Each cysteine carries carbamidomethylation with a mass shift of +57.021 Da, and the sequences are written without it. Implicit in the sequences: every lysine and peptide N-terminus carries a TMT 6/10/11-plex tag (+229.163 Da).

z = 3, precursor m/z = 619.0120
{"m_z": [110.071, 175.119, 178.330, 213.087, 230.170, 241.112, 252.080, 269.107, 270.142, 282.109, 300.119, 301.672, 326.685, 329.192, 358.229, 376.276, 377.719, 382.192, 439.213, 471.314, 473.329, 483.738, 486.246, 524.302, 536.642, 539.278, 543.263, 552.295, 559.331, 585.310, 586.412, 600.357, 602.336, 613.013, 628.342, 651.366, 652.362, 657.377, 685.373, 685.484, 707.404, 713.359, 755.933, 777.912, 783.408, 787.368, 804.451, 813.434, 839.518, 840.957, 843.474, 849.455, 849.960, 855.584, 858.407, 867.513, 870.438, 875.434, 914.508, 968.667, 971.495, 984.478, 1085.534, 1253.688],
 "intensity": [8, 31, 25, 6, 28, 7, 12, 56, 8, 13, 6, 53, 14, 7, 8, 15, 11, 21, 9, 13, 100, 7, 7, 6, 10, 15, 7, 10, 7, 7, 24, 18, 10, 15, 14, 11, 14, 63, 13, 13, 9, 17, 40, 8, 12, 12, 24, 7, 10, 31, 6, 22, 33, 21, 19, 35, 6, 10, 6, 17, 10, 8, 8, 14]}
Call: AGIEGPLLASDVGRDR (prob. 99%)
PTMs: only the fixed ones
Molecular formula: C76[13C]4H136N23[15N]O26
Error: -1.1 ppm
Share of listed intensity explained: 38%
Cleavages seen: 9 of 15
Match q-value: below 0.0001
Protein: Protein SON (SON, P18583)
Precursor neutral mass: 1854.014 Da
Matched peaks: b5 at 657.377, y5^2+ at 301.672, b7 at 867.513, y1 at 175.119, b15^2+ at 840.957, tag ion at 230.170, y8-NH3 at 858.407, b4 at 600.357, parent-H2O^3+ at 613.013, b11 at 1253.688, y12^2+ at 628.342, b3 at 471.314, y7-NH3 at 787.368, a7 at 839.518, y9-NH3 at 971.495, y5 at 602.336, y8 at 875.434, b2 at 358.229, y15^2+ at 777.912, y5-NH3 at 585.310, y4-NH3 at 486.246
Apparently also in the isolation window: GHDLMSNTPDSVPPEELKPYHIR, 5+, precursor 618.93. Ions: b3 at 539.278, b4 at 652.362, y5 at 685.373, b6 at 870.438, b7 at 984.478

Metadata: Material from Homo sapiens was analysed. Sample details: material: cultured cells. The sample was digested using trypsin. Fragmentation: HCD; instrument: Orbitrap Fusion Lumos.